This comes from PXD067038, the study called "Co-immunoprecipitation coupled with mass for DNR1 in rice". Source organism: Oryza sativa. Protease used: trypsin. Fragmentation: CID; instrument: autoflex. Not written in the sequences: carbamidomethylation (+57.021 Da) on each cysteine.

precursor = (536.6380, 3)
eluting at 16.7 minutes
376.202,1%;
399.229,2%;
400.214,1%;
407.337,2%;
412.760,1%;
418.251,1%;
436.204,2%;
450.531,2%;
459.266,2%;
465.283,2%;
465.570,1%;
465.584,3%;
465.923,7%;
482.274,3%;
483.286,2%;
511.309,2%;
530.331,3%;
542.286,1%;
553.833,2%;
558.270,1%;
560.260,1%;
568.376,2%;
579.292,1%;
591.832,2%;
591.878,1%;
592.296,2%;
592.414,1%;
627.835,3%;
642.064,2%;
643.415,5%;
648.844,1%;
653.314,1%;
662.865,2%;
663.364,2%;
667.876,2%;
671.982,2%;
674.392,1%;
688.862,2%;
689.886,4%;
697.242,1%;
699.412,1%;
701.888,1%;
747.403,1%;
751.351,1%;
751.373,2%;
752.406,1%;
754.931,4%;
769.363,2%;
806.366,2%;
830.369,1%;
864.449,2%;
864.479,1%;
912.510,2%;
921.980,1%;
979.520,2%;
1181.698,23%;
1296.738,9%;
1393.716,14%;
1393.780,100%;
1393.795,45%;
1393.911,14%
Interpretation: TLPDLRPGDIIELR, 85%
Modifications: none
Formula: C71H122N20O22
Mass error: -7.5 ppm
Cleavages seen: 6 of 13
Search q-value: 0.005
Neutral mass: 1606.892 Da
Ions assigned:
* 1393.780 = y12
* 1181.698 = y10
* 1296.738 = y11
* 643.415 = y5
* 530.331 = y4
* 482.274 = PDLR internal
* 912.510 = y8
* 400.214 = y3-17